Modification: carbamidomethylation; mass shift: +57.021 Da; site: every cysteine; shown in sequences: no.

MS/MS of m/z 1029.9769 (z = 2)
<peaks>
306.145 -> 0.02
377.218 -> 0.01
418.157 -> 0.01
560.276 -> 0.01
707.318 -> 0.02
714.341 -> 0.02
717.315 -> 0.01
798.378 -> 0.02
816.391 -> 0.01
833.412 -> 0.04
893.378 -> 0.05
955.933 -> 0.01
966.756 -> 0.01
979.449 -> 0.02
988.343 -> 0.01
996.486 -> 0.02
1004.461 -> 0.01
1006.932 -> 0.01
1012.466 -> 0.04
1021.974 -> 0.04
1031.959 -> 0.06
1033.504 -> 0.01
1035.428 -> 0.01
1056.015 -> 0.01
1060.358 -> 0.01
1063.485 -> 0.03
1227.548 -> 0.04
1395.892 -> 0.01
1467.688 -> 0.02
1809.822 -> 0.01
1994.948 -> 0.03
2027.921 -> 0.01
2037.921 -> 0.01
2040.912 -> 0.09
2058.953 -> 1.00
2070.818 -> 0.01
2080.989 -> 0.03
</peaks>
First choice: TFGVNNTVYGIDAM(+15.99)NPSSR
Reliability: 0.90
Elemental formula: C87H135N25O31S | Theoretical neutral mass: 2057.9477 Da | Precursor error: -4.1 ppm | Intensity explained: 68% | Observed mass: 2057.939 Da | Residues whose order the peaks leave open: F2-G3, V4-V8, G10-I11, D12-A13, N15-R19
Peak assignments: 306.145 (b3), 560.276 (y5), 707.318 (y6), 717.315 (b7-NH3), 816.391 (b8-NH3), 833.412 (b8), 893.378 (y8), 979.449 (y18^2), 996.486 (b9), 1063.485 (y10), 2058.953 (parent)

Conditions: The sample under study is from Mus musculus. Experimental condition: treatment: proximity-dependent biotinylation of Lima1 interactors; extract: anti-biotin antibody enrichment of biotinylated peptides. The peptides result from digestion with trypsin. Spectra were acquired on timsTOF Pro. Processing: isotope clusters collapsed and converted to charge 1; other peaks left as measured.